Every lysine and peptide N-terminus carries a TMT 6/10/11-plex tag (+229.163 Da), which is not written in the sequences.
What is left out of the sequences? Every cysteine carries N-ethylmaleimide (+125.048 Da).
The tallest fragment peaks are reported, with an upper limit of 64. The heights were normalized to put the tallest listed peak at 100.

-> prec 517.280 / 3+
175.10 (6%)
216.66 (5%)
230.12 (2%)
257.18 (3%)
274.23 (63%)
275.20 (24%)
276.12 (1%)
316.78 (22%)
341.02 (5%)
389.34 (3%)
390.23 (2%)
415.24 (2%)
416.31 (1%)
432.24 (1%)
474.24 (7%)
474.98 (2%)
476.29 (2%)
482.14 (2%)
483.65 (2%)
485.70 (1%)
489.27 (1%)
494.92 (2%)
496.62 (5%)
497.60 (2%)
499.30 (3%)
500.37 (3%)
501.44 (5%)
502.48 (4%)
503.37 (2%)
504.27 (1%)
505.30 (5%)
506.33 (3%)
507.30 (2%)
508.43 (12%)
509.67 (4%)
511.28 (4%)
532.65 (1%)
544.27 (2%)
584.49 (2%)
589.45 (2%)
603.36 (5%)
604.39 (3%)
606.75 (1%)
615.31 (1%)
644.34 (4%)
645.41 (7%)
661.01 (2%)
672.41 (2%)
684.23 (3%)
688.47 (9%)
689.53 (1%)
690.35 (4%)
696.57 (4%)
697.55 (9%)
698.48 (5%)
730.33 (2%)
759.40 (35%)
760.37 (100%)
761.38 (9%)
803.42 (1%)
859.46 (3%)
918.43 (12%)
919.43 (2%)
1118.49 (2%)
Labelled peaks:
y1	175.10
y3++	216.66
b3	603.36
b4	690.35
b5	803.42
b6	918.43
b10++	688.47
y3-NH3	415.24
y6-NH3	730.33
y5++ or y8+++	316.78
b6 iso1	919.43
Match: LMESLDAETRR (prob. 99%)
Chemical formula: C61[13C]4H113N18[15N]O22S; Theoretical neutral mass: 1548.8133 Da; Intensity explained: 16%; Protein match: Mitochondrial intermediate peptidase (Mipep, A6H611); Position in protein: 169-179; Neutral mass: 1548.818 Da; Order taken from the database: L1-E3, A7-E8, T9-R10

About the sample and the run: The sample is from Mus musculus. Protein digestion was performed with trypsin. The fragmentation method was CID, and the measurements were made on LTQ Orbitrap Velos. Fragment masses are of low resolution, good to about 0.5 m/z.